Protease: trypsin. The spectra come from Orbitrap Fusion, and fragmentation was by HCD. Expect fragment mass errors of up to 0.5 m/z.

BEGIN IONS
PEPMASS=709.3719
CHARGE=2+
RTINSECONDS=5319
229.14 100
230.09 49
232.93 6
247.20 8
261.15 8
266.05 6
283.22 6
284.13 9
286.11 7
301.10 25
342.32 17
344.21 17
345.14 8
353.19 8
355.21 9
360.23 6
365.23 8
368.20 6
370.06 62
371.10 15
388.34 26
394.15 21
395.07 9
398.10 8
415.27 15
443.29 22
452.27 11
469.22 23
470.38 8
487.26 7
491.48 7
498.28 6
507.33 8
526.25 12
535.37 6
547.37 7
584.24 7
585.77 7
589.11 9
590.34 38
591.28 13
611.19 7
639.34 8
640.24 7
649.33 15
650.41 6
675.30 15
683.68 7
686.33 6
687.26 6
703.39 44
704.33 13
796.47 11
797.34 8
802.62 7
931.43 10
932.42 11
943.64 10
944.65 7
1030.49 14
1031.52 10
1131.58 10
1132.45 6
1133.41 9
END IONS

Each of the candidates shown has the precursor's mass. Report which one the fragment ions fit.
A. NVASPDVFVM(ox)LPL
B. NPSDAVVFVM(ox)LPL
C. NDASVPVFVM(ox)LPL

NDASVPVFVM(ox)LPL, choice C.

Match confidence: 98%
Labelled peaks: [(229.14, "y2"), (370.06, "b4-H2O"), (301.10, "b3"), (469.22, "b5-H2O"), (342.32, "y3"), (1030.49, "y9"), (1031.52, "y9 iso1"), (931.43, "y8"), (284.13, "b3-NH3"), (470.38, "b5-H2O iso1"), (487.26, "b5"), (584.24, "b6"), (360.23, "a4"), (283.22, "b3-H2O")]